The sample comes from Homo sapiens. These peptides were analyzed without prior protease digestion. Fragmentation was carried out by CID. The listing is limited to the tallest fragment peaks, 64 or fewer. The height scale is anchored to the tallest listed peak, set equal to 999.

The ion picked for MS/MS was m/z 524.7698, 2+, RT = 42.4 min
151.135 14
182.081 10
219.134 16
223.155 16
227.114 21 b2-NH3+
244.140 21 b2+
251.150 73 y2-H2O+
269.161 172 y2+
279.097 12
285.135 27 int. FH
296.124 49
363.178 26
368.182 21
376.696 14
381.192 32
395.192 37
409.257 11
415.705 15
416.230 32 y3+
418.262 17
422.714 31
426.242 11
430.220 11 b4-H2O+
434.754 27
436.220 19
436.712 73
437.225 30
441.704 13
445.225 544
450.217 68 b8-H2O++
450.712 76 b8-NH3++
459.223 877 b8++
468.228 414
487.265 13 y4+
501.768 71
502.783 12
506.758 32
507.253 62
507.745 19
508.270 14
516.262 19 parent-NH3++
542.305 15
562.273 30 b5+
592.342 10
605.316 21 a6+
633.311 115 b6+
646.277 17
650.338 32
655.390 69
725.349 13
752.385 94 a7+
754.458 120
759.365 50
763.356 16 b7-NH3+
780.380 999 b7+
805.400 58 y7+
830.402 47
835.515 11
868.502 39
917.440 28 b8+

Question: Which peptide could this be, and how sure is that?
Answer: SRFGNAFHL - 99%
Apparently also in the isolation window: GRTNLIVNY [z=2] - y1+ 182.081, y2+ 296.124, y3+ 395.192, b5+ 542.305, b6+ 655.390, b7+ 754.458, b8+ 868.502